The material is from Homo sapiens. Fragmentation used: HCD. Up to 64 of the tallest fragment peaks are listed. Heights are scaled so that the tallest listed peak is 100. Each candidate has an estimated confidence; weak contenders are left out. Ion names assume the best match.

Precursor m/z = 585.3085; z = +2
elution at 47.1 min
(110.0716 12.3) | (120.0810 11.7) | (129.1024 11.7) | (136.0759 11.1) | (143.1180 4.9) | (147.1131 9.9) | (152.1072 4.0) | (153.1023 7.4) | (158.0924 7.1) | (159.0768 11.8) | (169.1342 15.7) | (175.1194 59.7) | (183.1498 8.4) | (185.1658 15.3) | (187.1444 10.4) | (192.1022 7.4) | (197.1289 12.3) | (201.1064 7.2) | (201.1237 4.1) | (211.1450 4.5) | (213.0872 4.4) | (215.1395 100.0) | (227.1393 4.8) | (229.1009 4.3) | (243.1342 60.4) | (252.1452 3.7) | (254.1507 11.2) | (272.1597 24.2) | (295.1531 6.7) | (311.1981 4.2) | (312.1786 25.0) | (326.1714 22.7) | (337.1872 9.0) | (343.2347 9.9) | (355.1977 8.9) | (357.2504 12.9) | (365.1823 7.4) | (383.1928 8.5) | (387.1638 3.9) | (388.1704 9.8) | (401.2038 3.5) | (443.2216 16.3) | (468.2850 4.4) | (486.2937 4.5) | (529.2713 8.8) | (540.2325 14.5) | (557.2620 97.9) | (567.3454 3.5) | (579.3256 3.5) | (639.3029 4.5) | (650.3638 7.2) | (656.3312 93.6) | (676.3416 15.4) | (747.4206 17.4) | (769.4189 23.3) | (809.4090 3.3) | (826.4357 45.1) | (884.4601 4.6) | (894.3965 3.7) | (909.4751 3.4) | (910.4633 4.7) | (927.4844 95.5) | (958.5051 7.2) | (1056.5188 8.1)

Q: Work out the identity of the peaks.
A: a2 = 215.1395, y4 = 557.2620, y8 = 927.4844, y5 = 656.3312, b2 = 243.1342, y1 = 175.1194, y7 = 826.4357, y2 = 312.1786, internal TGL = 272.1597, y6 = 769.4189, b3-H2O = 326.1714, y3 = 443.2216, y4-NH3 = 540.2325, H immonium = 110.0716, internal TG = 159.0768, internal TGL-H2O = 254.1507, b4-H2O = 383.1928, y9 = 1056.5188, y1-NH3 = 158.0924, y2-NH3 = 295.1531, y8-NH3 = 910.4633, y5-NH3 = 639.3029, b4 = 401.2038, y8-H2O = 909.4751, y7-NH3 = 809.4090

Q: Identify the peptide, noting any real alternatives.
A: LETGLVNMHR
Estimated confidence: 99%

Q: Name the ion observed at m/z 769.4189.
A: m/z 769.4189 is assigned as y6, that is, the last 6 residues (LVNMHR), charge 1+.